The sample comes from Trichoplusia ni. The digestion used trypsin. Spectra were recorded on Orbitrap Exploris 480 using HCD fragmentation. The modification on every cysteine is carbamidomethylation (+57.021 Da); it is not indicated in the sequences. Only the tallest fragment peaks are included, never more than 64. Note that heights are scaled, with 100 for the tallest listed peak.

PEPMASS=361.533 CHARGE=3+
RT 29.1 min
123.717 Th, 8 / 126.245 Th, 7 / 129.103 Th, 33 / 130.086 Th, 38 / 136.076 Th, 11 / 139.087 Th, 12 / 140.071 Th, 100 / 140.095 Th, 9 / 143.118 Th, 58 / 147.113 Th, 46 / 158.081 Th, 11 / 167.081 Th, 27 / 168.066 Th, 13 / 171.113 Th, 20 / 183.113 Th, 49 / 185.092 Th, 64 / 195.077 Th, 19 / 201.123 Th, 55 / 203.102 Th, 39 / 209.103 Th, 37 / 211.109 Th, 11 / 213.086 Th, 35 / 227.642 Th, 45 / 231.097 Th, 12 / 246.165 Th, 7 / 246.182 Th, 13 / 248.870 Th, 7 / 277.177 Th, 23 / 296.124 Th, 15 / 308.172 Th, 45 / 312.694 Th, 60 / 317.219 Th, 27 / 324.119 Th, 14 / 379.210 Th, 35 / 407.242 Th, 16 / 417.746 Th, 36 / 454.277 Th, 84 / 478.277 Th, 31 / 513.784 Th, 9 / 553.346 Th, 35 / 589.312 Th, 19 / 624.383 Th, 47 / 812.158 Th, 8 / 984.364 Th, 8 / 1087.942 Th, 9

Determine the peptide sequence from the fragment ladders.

Converting the precursor at m/z 361.533 (3+) to neutral mass gives 1081.577 Da.

y ions, from the C-terminus, starting at water plus a proton (19.018):
y1 147.113: +128.095 = K
y2 246.182: +99.069 = V
y3 317.219: +71.037 = A
y4 454.277: +137.058 = H
y5 553.346: +99.069 = V
y6 624.383: +71.037 = A
Step from the final y ion to the whole peptide (MH+): 458.20 = a stretch that the mass alone does not identify

Partial sequence: <458.20>AVHAVK.

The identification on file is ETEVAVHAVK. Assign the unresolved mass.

Gap 458.20 -> ETEV (458.201)
Peptide mass: 1081.577 Da (calculated).

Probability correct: 0.99
Peaks accounted for: 147.113: y1; 246.182: y2; 317.219: y3; 454.277: y4; 227.642: y4++; 553.346: y5; 277.177: y5++; 624.383: y6; 312.694: y6++; 231.097: b2; 129.103: y1-H2O; 130.086: y1-NH3; 417.746: y8-H2O++; 213.086: b2-H2O; 203.102: a2; 143.118: int. VA-CO; 171.113: int. VA; 209.103: int. HA; 308.172: int. AVH; 379.210: int. AVHA; 407.242: int. VAVH